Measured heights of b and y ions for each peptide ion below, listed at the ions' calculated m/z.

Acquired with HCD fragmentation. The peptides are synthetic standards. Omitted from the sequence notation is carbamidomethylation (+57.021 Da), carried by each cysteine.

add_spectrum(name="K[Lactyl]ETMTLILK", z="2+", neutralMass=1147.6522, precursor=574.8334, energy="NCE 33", peaks=[(147.113,100.0,"y1"),(260.197,63.6,"y2"),(330.166,45.7,"b2"),(373.281,54.8,"y3"),(431.214,38.9,"b3"),(486.365,25.4,"y4"),(562.254,6.8,"b4"),(587.413,64.1,"y5"),(663.302,8.7,"b5"),(776.386,13.2,"b6"),(889.470,9.8,"b7"),(948.543,4.6,"y8"),(1002.554,3.3,"b8")])

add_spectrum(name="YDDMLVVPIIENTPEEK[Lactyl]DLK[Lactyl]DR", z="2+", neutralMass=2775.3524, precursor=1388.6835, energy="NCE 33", peaks=[(175.119,22.4,"y1"),(394.124,58.6,"b3"),(490.262,10.7,"y3"),(525.165,14.5,"b4"),(603.346,33.9,"y4"),(638.249,26.7,"b5"),(737.317,29.1,"b6"),(918.489,14.9,"y6"),(1273.627,60.2,"y9"),(1374.675,14.8,"y10"),(1488.718,20.2,"y11"),(1617.760,18.0,"y12"),(1940.981,100.0,"y15")])

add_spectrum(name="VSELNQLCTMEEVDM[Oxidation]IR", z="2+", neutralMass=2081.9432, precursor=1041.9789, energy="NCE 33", peaks=[(175.119,100.0,"y1"),(187.108,18.7,"b2"),(288.203,24.0,"y2"),(316.150,86.6,"b3"),(429.234,29.4,"b4"),(435.238,62.7,"y3"),(543.277,38.5,"b5"),(550.265,68.1,"y4"),(649.334,38.3,"y5"),(671.336,32.8,"b6"),(778.376,54.6,"y6"),(784.420,19.7,"b7"),(907.419,77.7,"y7"),(1038.459,64.9,"y8"),(1139.507,99.8,"y9"),(1533.692,30.8,"b13"),(1648.719,31.3,"b14")])

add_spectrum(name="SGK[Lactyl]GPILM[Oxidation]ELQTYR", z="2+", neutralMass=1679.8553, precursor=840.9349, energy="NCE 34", peaks=[(175.119,100.0,"y1"),(338.182,14.7,"y2"),(345.177,61.6,"b3"),(402.198,16.5,"b4"),(439.230,35.9,"y3"),(567.289,25.2,"y4"),(640.339,20.8,"y10++"),(680.373,15.5,"y5"),(809.415,19.5,"y6"),(872.455,85.6,"b8"),(956.451,40.9,"y7"),(1069.535,42.7,"y8"),(1279.672,68.6,"y10"),(1336.693,33.9,"y11")])

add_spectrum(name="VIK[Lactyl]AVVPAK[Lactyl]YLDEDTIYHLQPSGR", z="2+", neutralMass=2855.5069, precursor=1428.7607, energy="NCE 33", peaks=[(175.119,6.0,"y1"),(213.160,5.5,"b2"),(413.276,86.2,"b3"),(416.225,59.5,"y4"),(484.313,100.0,"b4"),(544.284,23.8,"y5"),(583.381,58.9,"b5"),(657.368,21.5,"y6"),(682.450,7.5,"b6"),(794.427,32.3,"y7"),(957.490,27.0,"y8"),(1003.995,3.8,"y16++"),(1070.574,5.1,"y9"),(1088.039,11.4,"y18++"),(1137.574,2.5,"y19++"),(1171.622,25.5,"y10"),(1286.649,10.6,"y11"),(1415.691,22.5,"y12"),(1530.718,12.1,"y13"),(1643.802,11.8,"y14"),(1806.866,11.7,"y15")])

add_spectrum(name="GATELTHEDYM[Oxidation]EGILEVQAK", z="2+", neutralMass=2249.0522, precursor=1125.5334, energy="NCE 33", peaks=[(147.113,26.4,"y1"),(218.150,78.4,"y2"),(230.114,21.9,"b3"),(346.208,75.2,"y3"),(359.156,31.4,"b4"),(445.277,100.0,"y4"),(472.240,17.6,"b5"),(573.288,13.9,"b6"),(574.320,56.4,"y5"),(632.761,10.3,"b11++"),(687.404,54.6,"y6"),(710.347,34.2,"b7"),(725.793,59.6,"b13++"),(782.335,22.5,"b14++"),(839.389,91.3,"b8"),(839.393,91.3,"y14++"),(857.509,32.4,"y8"),(889.917,21.2,"y15++"),(903.399,13.7,"b16++"),(954.416,46.4,"b9"),(986.552,16.1,"y9"),(1061.504,18.7,"y18++"),(1133.587,13.5,"y10"),(1264.515,37.9,"b11"),(1296.650,12.1,"y11"),(1393.558,30.4,"b12"),(1411.677,18.2,"y12"),(1450.579,55.3,"b13"),(1540.720,19.0,"y13"),(1563.663,35.6,"b14"),(1676.747,15.5,"b15"),(1677.779,18.5,"y14"),(1805.790,19.0,"b16"),(1904.858,12.8,"b17")])

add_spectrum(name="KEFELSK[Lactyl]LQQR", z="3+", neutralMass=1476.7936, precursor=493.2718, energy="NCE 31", peaks=[(175.119,100.0,"y1"),(258.145,15.2,"b2"),(272.664,5.5,"y4++"),(303.178,42.9,"y2"),(324.174,1.0,"b5++"),(367.690,2.4,"b6++"),(372.722,3.5,"y5++"),(405.213,4.6,"b3"),(431.236,80.9,"y3"),(472.780,0.9,"y7++"),(524.290,1.1,"b8++"),(534.256,13.0,"b4"),(537.301,4.7,"y8++"),(544.320,91.8,"y4"),(647.340,34.6,"b5"),(652.348,3.0,"b10++"),(734.372,13.5,"b6"),(744.436,29.0,"y5"),(831.468,9.4,"y6"),(934.488,4.7,"b7"),(1047.572,0.5,"b8"),(1175.631,0.8,"b9")])

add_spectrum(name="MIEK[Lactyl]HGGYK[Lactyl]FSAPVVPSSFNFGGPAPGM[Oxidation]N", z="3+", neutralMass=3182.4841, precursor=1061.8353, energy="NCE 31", peaks=[(133.061,4.1,"y1"),(280.096,13.1,"y2"),(434.170,100.0,"y4"),(505.208,1.0,"y5"),(594.790,8.1,"b9++"),(659.282,12.1,"y7"),(668.324,11.2,"b10++"),(711.349,6.9,"b5"),(716.303,15.5,"y8"),(768.371,2.6,"b6"),(795.885,11.0,"b13++"),(825.392,1.5,"b7"),(845.419,1.7,"b14++"),(863.372,5.7,"y9"),(988.456,17.2,"b8"),(1188.572,15.1,"b9"),(1335.640,7.3,"b10"),(1395.600,30.3,"y14"),(1405.666,3.2,"y26++"),(1422.672,16.6,"b11"),(1493.709,7.5,"b12"),(1689.830,10.5,"b14"),(1761.827,5.5,"y18"),(1788.899,7.7,"b15")])

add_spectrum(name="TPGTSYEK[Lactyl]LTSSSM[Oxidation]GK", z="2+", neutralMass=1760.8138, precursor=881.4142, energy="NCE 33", peaks=[(147.113,52.1,"y1"),(199.108,78.0,"b2"),(204.134,61.5,"y2"),(256.129,100.0,"b3"),(351.170,41.4,"y3"),(357.177,43.9,"b4"),(438.202,28.5,"y4"),(612.266,61.6,"y6"),(713.313,80.2,"y7"),(736.315,35.3,"b7"),(1026.514,38.3,"y9")])

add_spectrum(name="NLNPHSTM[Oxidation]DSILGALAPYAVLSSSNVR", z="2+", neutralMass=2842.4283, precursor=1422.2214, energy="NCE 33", peaks=[(175.119,11.1,"y1"),(228.134,28.9,"b2"),(342.177,9.1,"b3"),(439.230,6.4,"b4"),(475.262,10.1,"y4"),(562.294,9.0,"y5"),(576.289,15.6,"b5"),(649.326,18.9,"y6"),(663.321,8.3,"b6"),(762.410,13.3,"y7"),(861.479,11.2,"y8"),(932.516,16.5,"y9"),(1192.632,100.0,"y11"),(1251.636,7.9,"y24++"),(1263.669,38.6,"y12"),(1376.753,19.4,"y13"),(1504.812,38.6,"y15"),(1617.896,39.4,"y16"),(1730.980,8.8,"y17"),(1818.012,18.5,"y18")])

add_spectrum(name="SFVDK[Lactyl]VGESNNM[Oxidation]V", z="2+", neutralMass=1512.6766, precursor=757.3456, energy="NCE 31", peaks=[(118.086,3.4,"y1"),(235.108,100.0,"b2"),(265.122,35.3,"y2"),(334.176,23.5,"b3"),(379.165,17.7,"y3"),(449.203,19.1,"b4"),(493.208,6.7,"y4"),(533.248,2.3,"y9++"),(568.267,3.2,"b10++"),(580.240,9.0,"y5"),(649.319,37.1,"b5"),(713.830,5.9,"y12++"),(748.388,29.9,"b6"),(766.304,12.9,"y7"),(805.409,1.1,"b7"),(865.372,9.8,"y8"),(934.452,5.5,"b8"),(1021.484,1.9,"b9"),(1065.488,3.6,"y9"),(1135.527,3.8,"b10"),(1249.570,1.4,"b11")])